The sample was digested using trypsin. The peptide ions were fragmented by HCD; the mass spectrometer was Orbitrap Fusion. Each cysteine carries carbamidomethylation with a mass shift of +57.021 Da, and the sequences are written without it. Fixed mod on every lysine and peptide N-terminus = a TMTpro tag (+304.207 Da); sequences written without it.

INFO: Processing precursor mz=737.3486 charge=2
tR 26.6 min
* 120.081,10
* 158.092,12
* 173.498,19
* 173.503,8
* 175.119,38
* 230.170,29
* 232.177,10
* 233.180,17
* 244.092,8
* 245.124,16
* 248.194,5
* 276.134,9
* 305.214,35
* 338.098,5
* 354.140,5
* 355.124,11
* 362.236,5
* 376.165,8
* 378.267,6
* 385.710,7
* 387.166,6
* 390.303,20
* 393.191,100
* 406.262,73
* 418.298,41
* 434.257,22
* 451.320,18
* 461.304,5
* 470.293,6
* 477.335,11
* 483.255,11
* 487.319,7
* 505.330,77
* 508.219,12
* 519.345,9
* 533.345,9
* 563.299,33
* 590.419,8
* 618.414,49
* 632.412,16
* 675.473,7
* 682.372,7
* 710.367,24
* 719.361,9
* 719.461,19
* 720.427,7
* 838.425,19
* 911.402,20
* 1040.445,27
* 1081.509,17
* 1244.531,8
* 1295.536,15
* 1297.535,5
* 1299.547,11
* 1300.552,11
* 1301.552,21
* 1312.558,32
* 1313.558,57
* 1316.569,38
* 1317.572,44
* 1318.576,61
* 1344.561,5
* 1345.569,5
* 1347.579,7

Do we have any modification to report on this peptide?
None to report.

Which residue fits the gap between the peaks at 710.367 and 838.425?
The gap is 128.058, which matches glutamine (Q), residue mass 128.059.

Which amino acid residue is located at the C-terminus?
Arginine (R)

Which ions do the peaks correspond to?
120.081 [imm. F]; 158.092 [y(1)-NH3+]; 175.119 [y(1)+]; 245.124 [y(2)-NH3+]; 305.214 [intact tag]; 376.165 [y(3)-NH3+]; 393.191 [y(3)+]; 406.262 [a(1)+]; 434.257 [b(1)+]; 508.219 [y(4)+]; 563.299 [b(2)+]; 682.372 [a(3)+]; 710.367 [b(3)+]; 838.425 [b(4)+]; 911.402 [y(7)+]; 1040.445 [y(8)+]; 1081.509 [b(6)+]

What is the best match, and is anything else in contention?
EEFQQDMSR
Chance of being right: 99%
Runners-up: none close

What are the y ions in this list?
y1, y3, y4, y7 and y8.

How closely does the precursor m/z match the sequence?
-4.3 ppm, based on a calculated m/z of 737.3518.

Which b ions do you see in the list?
b1, b2, b3, b4 and b6.

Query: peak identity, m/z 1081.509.
Ion b(6)+ is the peak at m/z 1081.509: the first 6 residues (EEFQQD), charge 1+.